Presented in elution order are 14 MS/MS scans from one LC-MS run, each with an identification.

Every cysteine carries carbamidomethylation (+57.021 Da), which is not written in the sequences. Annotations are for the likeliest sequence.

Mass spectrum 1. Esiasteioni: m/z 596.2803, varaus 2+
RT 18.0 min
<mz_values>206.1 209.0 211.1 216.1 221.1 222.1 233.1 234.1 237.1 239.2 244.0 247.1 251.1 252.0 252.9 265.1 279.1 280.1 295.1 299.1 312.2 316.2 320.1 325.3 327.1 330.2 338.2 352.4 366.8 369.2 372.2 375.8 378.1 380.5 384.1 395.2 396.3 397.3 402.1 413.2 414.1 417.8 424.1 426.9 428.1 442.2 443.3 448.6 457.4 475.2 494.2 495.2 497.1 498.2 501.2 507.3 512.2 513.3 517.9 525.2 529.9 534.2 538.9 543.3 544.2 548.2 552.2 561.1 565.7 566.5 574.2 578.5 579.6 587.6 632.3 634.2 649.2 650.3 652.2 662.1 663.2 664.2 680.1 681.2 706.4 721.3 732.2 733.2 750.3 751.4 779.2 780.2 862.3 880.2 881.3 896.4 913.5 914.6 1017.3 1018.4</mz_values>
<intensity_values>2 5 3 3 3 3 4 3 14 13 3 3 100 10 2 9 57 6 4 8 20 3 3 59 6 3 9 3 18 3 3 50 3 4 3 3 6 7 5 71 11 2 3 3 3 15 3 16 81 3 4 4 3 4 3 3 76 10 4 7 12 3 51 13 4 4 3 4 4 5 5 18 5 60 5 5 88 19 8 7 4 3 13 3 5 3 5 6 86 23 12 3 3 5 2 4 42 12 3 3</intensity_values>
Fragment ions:
  251.1 a2+
  279.1 b2+
  295.1 y2-NH3+
  312.2 y2+
  325.3 y5++
  366.8 y6-H2O++
  375.8 y6++
  395.2 y3-H2O+
  413.2 y3+
  424.1 b3-H2O+
  442.2 b3+
  443.3 b3+ 13C
  457.4 y7++
  494.2 y4-H2O+
  512.2 y4+
  513.3 y4+ 13C
  525.2 b4-H2O+
  529.9 y8-H2O++
  538.9 y8++
  543.3 b4+
  544.2 b4+ 13C
  587.6 parent-H2O++
  632.3 y5-NH3+
  649.2 y5+
  650.3 y5+ 13C
  652.2 a5+
  662.1 b5-H2O+
  680.1 b5+
  681.2 b5+ 13C
  750.3 y6+
  751.4 y6+ 13C
  779.2 b6+
  780.2 b6+ 13C
  862.3 b7-H2O+
  913.5 y7+
  914.6 y7+ 13C
  1017.3 b8+
Candidate: DYYTHVTHR
Confidence in the match: secure, 99%
Mods: none
Theoretical neutral mass: 1190.5469 Da
Share of listed intensity explained: 77%
Protein match: Nucleotide-binding protein YvcJ (yvcJ, O06973)
Order not fixed by the main ion series: none

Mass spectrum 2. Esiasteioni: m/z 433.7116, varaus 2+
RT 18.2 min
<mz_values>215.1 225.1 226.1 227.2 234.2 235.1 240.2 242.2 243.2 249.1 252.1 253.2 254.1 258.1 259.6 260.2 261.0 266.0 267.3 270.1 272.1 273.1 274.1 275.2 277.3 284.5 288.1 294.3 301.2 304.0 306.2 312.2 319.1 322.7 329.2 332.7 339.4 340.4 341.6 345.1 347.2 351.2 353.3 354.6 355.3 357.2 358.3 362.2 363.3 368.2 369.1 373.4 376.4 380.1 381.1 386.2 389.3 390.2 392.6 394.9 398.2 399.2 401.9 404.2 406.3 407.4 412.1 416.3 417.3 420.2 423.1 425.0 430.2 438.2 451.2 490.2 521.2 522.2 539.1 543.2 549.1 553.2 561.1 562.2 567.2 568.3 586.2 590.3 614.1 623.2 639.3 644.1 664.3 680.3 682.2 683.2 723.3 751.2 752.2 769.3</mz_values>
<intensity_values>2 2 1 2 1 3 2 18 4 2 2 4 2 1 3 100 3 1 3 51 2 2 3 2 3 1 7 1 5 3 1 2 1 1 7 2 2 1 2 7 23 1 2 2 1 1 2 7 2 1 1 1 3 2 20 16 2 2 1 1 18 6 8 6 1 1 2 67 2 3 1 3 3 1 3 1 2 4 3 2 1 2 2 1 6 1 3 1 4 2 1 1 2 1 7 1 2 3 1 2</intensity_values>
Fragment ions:
  235.1 y2-H2O+
  253.2 y2+
  398.2 y3-H2O+ or y6++
  416.3 y3+
  417.3 y3+ 13C
  451.2 b4+
  553.2 y4+
  664.3 y5-H2O+
  682.2 y5+
  683.2 y5+ 13C
  751.2 b6+
  752.2 b6+ 13C
Candidate: AIEHYHP
Confidence in the match: probable, 95%
Mods: none
Theoretical neutral mass: 865.4083 Da
Share of listed intensity explained: 21%
Protein match: N-acetylmuramic acid 6-phosphate etherase (murQ, Q45582)
Order not fixed by the main ion series: A1-I2

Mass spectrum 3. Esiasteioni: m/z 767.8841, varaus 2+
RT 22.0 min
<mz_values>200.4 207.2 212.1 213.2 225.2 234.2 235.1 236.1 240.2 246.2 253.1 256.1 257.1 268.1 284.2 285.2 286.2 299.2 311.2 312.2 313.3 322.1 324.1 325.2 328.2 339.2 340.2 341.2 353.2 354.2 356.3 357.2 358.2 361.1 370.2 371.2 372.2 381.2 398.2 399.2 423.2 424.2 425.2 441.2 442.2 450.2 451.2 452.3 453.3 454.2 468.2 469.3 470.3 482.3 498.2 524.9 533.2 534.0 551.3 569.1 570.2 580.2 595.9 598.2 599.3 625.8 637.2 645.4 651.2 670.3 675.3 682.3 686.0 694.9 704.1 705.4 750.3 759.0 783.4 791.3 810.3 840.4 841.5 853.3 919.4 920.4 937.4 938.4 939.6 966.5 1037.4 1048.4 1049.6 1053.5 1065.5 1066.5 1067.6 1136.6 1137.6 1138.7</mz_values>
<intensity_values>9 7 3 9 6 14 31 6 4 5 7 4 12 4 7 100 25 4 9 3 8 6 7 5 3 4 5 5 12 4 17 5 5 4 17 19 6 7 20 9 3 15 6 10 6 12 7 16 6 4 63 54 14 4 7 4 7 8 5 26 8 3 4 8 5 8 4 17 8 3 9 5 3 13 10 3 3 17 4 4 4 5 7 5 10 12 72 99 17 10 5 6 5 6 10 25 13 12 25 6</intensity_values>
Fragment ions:
  212.1 b3-H2O+
  246.2 y2+
  361.1 y3+
  398.2 y7++
  482.3 b5+
  498.2 y4+
  569.1 b6+ or y5+
  645.4 b13++
  682.3 y6+
  694.9 b14++
  759.0 parent-H2O++
  853.3 b9+
  966.5 y9+ or b10+
  1037.4 b11+
  1053.5 y10+
Candidate: TGADHSGNLLAHDVK
Confidence in the match: probable, 90%
Mods: none
Theoretical neutral mass: 1533.7536 Da
Share of listed intensity explained: 12%
Protein match: Probable xanthine dehydrogenase subunit D (pucD, O32144)
Order not fixed by the main ion series: T1-H5, S6-N8, L10-A11

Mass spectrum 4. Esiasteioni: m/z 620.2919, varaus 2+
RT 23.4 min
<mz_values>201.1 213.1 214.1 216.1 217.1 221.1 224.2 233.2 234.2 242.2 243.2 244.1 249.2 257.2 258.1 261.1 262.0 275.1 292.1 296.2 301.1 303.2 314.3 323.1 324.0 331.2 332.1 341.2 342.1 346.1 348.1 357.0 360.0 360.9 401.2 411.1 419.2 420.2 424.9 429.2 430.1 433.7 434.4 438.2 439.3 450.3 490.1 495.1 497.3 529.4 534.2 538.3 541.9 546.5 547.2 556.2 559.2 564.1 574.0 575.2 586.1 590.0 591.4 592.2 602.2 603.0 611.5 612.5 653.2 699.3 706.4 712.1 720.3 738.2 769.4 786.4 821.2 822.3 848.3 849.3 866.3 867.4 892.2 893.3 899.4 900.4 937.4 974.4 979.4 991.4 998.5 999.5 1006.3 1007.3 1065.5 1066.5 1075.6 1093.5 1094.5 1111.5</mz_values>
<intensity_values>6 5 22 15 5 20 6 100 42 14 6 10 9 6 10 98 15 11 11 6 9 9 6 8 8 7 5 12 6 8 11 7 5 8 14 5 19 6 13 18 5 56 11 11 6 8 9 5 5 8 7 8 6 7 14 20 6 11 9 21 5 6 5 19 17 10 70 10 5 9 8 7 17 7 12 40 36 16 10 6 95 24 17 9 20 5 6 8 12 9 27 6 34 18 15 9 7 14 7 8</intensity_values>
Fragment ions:
  216.1 y2-H2O+
  221.1 a2+
  249.2 b2+
  348.1 y3+
  401.2 y4-H2O+
  419.2 y4+
  420.2 y4+ 13C
  534.2 y5+
  574.0 b4-NH3+
  591.4 b4+
  611.5 parent-H2O++
  706.4 b5+
  821.2 b6+
  822.3 b6+ 13C
  892.2 b7+
  893.3 b7+ 13C
  974.4 y8-NH3+
  991.4 y8+
  1006.3 b8+
  1007.3 b8+ 13C
  1093.5 b9+
  1094.5 b9+ 13C
Candidate: FTWRDDANSK
Confidence in the match: secure, 99%
Mods: none
Theoretical neutral mass: 1238.5680 Da
Share of listed intensity explained: 24%
Protein match: Glucose-6-phosphate 3-dehydrogenase (ntdC, O07564)
Order not fixed by the main ion series: F1-T2, W3-R4

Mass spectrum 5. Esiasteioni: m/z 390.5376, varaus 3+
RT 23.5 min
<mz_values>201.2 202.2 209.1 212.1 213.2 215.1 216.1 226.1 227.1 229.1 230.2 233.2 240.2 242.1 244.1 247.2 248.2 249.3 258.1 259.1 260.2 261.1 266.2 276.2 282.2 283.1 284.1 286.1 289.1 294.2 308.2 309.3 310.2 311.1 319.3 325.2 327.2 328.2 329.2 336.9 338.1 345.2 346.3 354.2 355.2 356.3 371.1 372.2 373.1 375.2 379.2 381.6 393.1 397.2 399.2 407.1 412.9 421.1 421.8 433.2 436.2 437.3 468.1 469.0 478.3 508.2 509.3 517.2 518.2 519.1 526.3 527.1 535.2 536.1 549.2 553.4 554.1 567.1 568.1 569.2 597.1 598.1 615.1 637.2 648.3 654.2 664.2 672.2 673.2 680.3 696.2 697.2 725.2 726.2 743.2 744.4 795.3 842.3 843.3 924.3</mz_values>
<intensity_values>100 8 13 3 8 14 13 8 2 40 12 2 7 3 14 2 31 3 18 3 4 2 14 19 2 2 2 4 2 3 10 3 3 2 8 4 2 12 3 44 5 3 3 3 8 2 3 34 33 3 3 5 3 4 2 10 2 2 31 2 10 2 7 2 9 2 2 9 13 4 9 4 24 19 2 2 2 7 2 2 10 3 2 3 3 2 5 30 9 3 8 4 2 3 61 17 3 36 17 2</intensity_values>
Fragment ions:
  215.1 b2+
  258.1 y2-H2O+
  276.2 y2+
  319.3 y8+++
  328.2 b3+
  336.9 y5++
  372.2 y6++
  407.1 y3+
  421.8 y7++
  478.3 y8++
  517.2 y4-H2O+
  518.2 y4-NH3+
  519.1 y4-NH3+ 13C
  535.2 y4+
  672.2 y5+
  673.2 y5+ 13C
  743.2 y6+
  744.4 y6+ 13C
  842.3 y7+
  843.3 y7+ 13C
Candidate: VDIVAHQMEK
Confidence in the match: secure, 99%
Mods: none
Theoretical neutral mass: 1168.5910 Da
Share of listed intensity explained: 43%
Protein match: L-cystine-binding protein TcyK (tcyK, O34852)
Order not fixed by the main ion series: V1-D2, E9-K10

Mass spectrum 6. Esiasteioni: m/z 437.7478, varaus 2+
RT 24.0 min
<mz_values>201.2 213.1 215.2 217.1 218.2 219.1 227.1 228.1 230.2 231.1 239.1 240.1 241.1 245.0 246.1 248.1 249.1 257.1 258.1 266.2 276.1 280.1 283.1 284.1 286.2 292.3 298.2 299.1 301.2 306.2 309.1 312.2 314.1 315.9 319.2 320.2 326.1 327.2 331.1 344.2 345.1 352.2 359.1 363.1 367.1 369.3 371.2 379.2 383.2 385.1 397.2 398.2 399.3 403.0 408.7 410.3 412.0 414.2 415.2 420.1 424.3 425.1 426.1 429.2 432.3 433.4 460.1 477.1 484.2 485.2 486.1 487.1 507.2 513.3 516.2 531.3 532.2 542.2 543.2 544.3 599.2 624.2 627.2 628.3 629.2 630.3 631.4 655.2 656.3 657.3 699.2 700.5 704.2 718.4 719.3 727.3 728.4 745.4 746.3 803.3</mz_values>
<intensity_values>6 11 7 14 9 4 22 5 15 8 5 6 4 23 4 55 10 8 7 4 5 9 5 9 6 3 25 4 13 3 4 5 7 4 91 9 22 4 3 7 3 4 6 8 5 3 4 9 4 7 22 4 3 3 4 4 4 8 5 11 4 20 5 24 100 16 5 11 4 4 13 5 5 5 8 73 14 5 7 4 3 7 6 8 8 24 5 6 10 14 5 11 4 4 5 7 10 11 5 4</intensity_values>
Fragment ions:
  217.1 a2+
  227.1 b2-H2O+
  230.2 y2-H2O+
  245.0 b2+
  248.1 y2+
  301.2 y3-H2O+
  319.2 y3+
  326.1 b3-H2O+
  425.1 b4-H2O+
  426.1 b4-H2O+ 13C
  432.3 y4+
  433.4 y4+ 13C
  513.3 y5-H2O+
  531.3 y5+
  532.2 y5+ 13C
  627.2 b6+
  630.3 y6+
  631.4 y6+ 13C
  728.4 b7+
  745.4 y7+
  746.3 y7+ 13C
Candidate: EDVVIATK
Confidence in the match: secure, 99%
Mods: none
Theoretical neutral mass: 873.4807 Da
Share of listed intensity explained: 51%
Protein match: Aldo-keto reductase IolS (iolS, P46336)
Order not fixed by the main ion series: none

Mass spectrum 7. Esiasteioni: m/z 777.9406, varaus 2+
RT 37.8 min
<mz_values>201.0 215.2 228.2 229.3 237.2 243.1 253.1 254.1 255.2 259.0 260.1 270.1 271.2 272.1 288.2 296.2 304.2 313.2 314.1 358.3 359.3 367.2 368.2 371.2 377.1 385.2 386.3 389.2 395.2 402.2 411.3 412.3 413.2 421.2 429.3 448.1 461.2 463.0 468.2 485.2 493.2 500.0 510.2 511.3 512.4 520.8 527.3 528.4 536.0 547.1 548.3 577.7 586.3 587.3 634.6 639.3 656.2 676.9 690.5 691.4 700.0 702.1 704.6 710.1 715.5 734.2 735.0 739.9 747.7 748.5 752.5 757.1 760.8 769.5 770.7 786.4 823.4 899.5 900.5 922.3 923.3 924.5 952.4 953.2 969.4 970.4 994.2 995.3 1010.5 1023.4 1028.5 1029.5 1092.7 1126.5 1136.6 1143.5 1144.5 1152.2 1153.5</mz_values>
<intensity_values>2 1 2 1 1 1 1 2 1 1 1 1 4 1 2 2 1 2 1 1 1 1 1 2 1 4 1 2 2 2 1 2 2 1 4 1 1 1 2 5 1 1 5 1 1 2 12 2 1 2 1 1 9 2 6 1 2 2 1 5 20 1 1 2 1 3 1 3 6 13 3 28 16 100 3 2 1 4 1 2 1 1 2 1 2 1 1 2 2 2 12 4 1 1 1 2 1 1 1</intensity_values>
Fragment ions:
  271.2 y2-NH3+
  296.2 b2-NH3+
  313.2 b2+
  485.2 b8++
  510.2 b4-NH3+
  511.3 b4-NH3+ 13C
  527.3 b4+
  528.4 b4+ 13C
  586.3 y5+
  587.3 y5+ 13C
  700.0 y12++
  752.5 b6-NH3+
  786.4 y7+
  899.5 y8+
  900.5 y8+ 13C
  952.4 b8-NH3+
  953.2 b8-NH3+ 13C
  969.4 b8+
  970.4 b8+ 13C
  1023.4 b9-NH3+
  1028.5 y9+
  1029.5 y9+ 13C
  1143.5 y10+
  1144.5 y10+ 13C
Candidate: RRVDELAEALNLR
Confidence in the match: secure, 99%
Mods: none
Theoretical neutral mass: 1553.8638 Da
Share of listed intensity explained: 27%
Protein match: DEAD-box ATP-dependent RNA helicase CshA (cshA, P96614)
Order not fixed by the main ion series: A7-E8, A9-R13

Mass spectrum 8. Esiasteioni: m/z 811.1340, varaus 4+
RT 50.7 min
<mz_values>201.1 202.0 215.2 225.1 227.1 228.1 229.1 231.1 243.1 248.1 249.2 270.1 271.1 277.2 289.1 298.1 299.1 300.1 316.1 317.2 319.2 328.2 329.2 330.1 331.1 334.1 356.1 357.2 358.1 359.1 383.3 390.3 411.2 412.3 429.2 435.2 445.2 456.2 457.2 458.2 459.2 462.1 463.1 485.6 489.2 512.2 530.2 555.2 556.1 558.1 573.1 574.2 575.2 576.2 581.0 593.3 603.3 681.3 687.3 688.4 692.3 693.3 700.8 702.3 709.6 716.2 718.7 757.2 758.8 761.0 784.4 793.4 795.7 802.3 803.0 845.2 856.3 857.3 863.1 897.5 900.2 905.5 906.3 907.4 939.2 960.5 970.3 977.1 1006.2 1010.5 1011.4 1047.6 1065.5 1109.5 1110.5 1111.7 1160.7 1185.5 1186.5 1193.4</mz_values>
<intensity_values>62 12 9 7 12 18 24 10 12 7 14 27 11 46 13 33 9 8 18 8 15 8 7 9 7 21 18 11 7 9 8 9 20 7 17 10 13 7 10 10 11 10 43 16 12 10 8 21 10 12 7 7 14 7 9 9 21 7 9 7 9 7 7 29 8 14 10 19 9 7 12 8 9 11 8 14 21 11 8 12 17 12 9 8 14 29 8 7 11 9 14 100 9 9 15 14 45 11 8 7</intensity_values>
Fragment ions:
  201.1 a2+
  229.1 b2+
  289.1 y2+
  298.1 b3-H2O+
  316.1 b3+
  411.2 b4-H2O+
  412.3 b4-H2O+ 13C
  429.2 b4+
  555.2 y4+
  556.1 y4+ 13C
  757.2 y6+
  793.4 b13++
  856.3 y7+
  1111.7 y19++
  1185.5 y10+
  1186.5 y10+ 13C
Candidate: DISLVQNSYMYDRDGSLVSEIVSDHENR
Confidence in the match: secure, 99%
Mods: none
Theoretical neutral mass: 3240.4993 Da
Share of listed intensity explained: 22%
Protein match: Penicillin-binding protein 4 (pbpD, P40750)
Order not fixed by the main ion series: D1-I2, V5-Y9, M10-R13, D14-V18, S19-I21, S23-D24, H25-E26, N27-R28

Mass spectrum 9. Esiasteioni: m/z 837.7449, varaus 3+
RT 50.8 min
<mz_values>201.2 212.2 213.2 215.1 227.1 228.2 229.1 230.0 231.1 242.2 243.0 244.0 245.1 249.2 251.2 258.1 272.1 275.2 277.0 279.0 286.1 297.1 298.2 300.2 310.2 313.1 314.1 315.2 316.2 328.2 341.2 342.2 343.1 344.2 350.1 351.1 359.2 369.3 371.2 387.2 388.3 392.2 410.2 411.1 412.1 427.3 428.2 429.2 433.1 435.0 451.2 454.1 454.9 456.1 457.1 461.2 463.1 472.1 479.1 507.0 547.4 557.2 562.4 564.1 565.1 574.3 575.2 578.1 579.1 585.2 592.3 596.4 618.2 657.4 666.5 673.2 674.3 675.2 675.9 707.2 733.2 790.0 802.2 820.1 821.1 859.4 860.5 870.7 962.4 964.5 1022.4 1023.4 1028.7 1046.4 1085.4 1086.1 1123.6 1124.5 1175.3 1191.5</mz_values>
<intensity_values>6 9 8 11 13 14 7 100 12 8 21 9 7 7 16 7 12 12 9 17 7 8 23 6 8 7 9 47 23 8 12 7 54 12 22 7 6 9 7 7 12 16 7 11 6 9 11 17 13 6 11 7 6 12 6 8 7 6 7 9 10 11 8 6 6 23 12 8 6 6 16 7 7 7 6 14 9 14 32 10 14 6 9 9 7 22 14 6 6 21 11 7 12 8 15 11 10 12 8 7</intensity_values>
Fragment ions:
  230.0 b3+
  258.1 y2-NH3+
  275.2 y2+
  315.2 a4+
  343.1 b4+
  371.2 y3-NH3+
  388.3 y3+
  428.2 a5+
  456.1 b5+
  557.2 a6+ or y5-NH3+
  562.4 y10++
  574.3 y5+
  585.2 b6+
  673.2 y6+
  859.4 y8+
  860.5 y8+ 13C
  1022.4 y9+
  1023.4 y9+ 13C
  1028.7 y18++
  1123.6 y10+
Candidate: DGGLLEADYLDPETYGEVGEIKK
Confidence in the match: secure, 99%
Mods: none
Theoretical neutral mass: 2510.2064 Da
Share of listed intensity explained: 33%
Protein match: Acetylglutamate kinase (argB, P68729)
Order not fixed by the main ion series: D1-G3, A7-E13, G16-E17, G19-E20

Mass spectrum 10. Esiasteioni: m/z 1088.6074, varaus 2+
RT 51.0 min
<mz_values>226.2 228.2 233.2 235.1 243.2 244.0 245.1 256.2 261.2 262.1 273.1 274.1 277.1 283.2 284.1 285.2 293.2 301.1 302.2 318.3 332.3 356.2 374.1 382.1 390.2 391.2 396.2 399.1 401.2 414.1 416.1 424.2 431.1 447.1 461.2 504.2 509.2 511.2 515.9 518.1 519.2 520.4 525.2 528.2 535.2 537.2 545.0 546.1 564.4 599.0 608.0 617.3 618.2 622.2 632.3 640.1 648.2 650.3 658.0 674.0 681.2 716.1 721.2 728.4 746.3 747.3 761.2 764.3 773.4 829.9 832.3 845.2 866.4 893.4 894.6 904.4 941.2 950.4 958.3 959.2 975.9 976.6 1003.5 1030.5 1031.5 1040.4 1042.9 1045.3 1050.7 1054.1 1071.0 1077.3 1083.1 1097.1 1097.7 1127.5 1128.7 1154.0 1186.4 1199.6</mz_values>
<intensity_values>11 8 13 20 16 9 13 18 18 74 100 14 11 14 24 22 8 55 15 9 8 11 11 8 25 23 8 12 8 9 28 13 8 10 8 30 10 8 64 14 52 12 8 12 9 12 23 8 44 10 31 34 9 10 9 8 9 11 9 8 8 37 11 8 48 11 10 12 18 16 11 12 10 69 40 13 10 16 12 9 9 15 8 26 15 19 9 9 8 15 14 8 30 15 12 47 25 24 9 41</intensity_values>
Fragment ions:
  233.2 a2+
  243.2 b2-H2O+
  261.2 b2+
  390.2 b3+
  509.2 a4+
  519.2 y5+
  520.4 y5+ 13C
  537.2 b4+
  632.3 y6+ or b5-H2O+
  650.3 b5+
  716.1 b14++
  721.2 b6+
  728.4 y7-H2O+ or y15++
  746.3 y7+
  747.3 y7+ 13C
  904.4 y9+
  1003.5 y10+
  1199.6 y12+
Candidate: LFEFLAAGKPVVGTNLPSTSK
Confidence in the match: secure, 99%
Mods: none
Theoretical neutral mass: 2175.1940 Da
Share of listed intensity explained: 19%
Protein match: Putative teichuronic acid biosynthesis glycosyltransferase TuaH (tuaH, O32267)
Order not fixed by the main ion series: L1-F2, A7-K9, P10-V11, G13-T14, N15-L16, P17-K21

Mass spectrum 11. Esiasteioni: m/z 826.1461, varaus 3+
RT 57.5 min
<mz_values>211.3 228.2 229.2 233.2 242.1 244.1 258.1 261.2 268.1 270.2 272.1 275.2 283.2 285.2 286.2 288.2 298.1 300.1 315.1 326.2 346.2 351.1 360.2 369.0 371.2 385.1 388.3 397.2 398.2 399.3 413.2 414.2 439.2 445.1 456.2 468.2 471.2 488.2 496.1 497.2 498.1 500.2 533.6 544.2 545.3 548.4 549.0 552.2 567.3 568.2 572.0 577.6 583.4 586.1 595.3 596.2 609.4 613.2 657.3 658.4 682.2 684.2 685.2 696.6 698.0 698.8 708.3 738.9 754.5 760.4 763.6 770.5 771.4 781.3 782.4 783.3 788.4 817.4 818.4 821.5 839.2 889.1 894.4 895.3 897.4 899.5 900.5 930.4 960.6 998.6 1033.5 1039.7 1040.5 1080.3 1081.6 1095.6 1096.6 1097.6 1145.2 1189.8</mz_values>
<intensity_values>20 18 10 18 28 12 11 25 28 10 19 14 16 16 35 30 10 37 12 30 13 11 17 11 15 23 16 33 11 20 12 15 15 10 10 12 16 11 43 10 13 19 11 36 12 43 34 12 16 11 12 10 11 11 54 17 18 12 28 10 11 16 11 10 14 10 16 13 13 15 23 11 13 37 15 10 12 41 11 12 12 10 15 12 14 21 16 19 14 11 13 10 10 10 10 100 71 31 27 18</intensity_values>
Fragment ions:
  258.1 a3+ or y2-NH3+
  275.2 y2+
  286.2 b3+
  371.2 y3-NH3+ or a4+
  388.3 y3+
  399.3 b4+
  456.2 b5+
  544.2 y5+
  545.3 y5+ 13C
  548.4 y10++
  657.3 y6+
  658.4 y6+ 13C
  684.2 b7+
  698.0 y13++
  754.5 y14++
  770.5 y7+
  899.5 y8+
  998.6 y9+
  1039.7 y19++
  1095.6 y10+
  1096.6 y10+ 13C
Candidate: TSPLGEVVWINGQPVEIIGVLKK
Confidence in the match: secure, 99%
Mods: none
Theoretical neutral mass: 2475.4101 Da
Share of listed intensity explained: 28%
Protein match: Uncharacterized ABC transporter permease YknZ (yknZ, O31712)
Order not fixed by the main ion series: T1-P3, E6-V7, V8-W9, N11-Q13, G19-V20

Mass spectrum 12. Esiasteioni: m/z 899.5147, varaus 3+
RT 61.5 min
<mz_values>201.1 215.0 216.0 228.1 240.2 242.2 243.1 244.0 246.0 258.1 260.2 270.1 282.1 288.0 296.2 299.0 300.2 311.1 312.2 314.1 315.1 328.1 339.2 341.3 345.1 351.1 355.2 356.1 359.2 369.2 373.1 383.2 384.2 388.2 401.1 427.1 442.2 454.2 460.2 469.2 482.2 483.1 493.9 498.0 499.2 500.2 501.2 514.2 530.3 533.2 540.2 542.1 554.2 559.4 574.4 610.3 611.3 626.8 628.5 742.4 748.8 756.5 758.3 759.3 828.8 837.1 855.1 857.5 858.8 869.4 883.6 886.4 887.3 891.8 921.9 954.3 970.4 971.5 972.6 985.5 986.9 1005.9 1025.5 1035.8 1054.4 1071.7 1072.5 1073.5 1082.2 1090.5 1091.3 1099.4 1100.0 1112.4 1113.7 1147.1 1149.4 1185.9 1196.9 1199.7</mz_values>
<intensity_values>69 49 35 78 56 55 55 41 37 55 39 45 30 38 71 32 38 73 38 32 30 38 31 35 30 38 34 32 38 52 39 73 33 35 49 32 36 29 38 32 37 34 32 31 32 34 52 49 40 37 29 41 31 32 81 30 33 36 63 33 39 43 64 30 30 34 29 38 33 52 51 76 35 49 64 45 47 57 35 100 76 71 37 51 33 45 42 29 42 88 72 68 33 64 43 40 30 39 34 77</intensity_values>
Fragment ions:
  201.1 b2+
  314.1 b3+
  388.2 y3+
  401.1 b4+
  500.2 b5+
  574.4 y5+
  628.5 b12++
  742.4 b7+
  758.3 y7+
  759.3 y7+ 13C
  828.8 y15++
  886.4 y8+ or y16++
  985.5 y9+
  1090.5 b21++
  1099.4 y20++
  1199.7 y11+
Candidate: LSLSVQNLANTNEITIVQAIGELKK
Confidence in the match: secure, 99%
Mods: none
Theoretical neutral mass: 2695.5120 Da
Share of listed intensity explained: 21%
Protein match: Uncharacterized protein SkfG (skfG, O31429)
Order not fixed by the main ion series: L1-S2, Q6-N7, L8-N10, T11-N12, E13-I14, T15-I16, V17-Q18, A19-I20, L23-K25

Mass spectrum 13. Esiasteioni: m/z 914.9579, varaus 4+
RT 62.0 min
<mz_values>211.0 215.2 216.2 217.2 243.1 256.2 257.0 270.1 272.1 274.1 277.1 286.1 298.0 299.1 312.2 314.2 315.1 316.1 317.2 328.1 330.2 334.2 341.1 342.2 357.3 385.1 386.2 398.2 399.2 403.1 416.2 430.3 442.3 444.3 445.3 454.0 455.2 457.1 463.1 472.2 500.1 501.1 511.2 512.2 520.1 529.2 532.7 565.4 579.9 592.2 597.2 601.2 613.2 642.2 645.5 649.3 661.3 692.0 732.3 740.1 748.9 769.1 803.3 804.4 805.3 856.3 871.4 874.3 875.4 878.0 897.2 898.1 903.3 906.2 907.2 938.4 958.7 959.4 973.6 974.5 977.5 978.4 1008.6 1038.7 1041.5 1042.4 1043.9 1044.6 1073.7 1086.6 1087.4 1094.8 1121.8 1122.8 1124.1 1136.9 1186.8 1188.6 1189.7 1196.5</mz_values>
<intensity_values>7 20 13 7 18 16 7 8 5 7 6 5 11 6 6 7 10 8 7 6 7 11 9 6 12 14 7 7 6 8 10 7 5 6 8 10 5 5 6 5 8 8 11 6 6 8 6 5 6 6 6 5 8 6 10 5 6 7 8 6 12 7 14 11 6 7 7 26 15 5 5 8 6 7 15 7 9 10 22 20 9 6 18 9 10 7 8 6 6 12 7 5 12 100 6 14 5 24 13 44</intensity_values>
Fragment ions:
  256.2 b3+ or y2-H2O+
  274.1 y2+
  385.1 b4+
  444.3 y4+
  472.2 b5+
  601.2 b6+
  645.5 y6+
  732.3 y7+
  803.3 y8+
  874.3 y9+
  875.4 y9+ 13C
  973.6 y10+ or y19++
  1073.7 y21++
  1086.6 y11+
  1087.4 y11+ 13C
Candidate: AALESEGFESVFFPAEAAHDLSHQIVAASSNGLVR
Confidence in the match: secure, 99%
Mods: none
Theoretical neutral mass: 3655.7907 Da
Share of listed intensity explained: 17%
Protein match: Polyketide synthase PksM (pksM, P40872)
Order not fixed by the main ion series: A1-E4, G7-P14, A15-Q24, I25-V26, S30-N31, G32-L33, V34-R35

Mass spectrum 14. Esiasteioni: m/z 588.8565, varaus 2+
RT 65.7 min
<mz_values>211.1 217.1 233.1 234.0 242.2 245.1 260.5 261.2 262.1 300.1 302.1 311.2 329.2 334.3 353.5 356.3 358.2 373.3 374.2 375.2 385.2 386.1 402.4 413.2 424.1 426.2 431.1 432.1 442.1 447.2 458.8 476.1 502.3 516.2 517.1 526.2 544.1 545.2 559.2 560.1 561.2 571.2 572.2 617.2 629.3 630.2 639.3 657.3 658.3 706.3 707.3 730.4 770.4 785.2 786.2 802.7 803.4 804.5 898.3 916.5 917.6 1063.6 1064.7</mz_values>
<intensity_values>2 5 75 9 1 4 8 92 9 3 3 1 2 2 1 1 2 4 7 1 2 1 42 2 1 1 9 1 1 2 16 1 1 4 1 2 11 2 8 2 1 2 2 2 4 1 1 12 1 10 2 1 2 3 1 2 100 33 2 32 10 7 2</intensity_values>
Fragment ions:
  233.1 a2+
  261.2 b2+
  373.3 y3+
  374.2 b3+
  375.2 b3+ 13C
  402.4 y7++
  458.8 y8++
  657.3 b6-H2O+
  658.3 b6-H2O+ 13C
  706.3 y6+
  707.3 y6+ 13C
  803.4 y7+
  916.5 y8+
  917.6 y8+ 13C
  1063.6 y9+
  1064.7 y9+ 13C
Candidate: LFLPFGELLK
Confidence in the match: secure, 99%
Mods: none
Theoretical neutral mass: 1175.6954 Da
Share of listed intensity explained: 72%
Protein match: Uncharacterized protein (zpcQ, S5DTN8)
Order not fixed by the main ion series: F5-E7, L8-K10

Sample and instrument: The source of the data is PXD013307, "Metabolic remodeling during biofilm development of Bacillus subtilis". In terms of species, the sample is from Bacillus subtilis subsp. subtilis NCIB 3610 = ATCC 6051 = DSM 10. Experimental condition: strain: NCIB 3610; material: pellicle biofilm cells; time: 32 h. The proteins were cleaved with trypsin. The experiment used HCD for fragmentation. Fragment masses are of low resolution, good to about 0.5 m/z.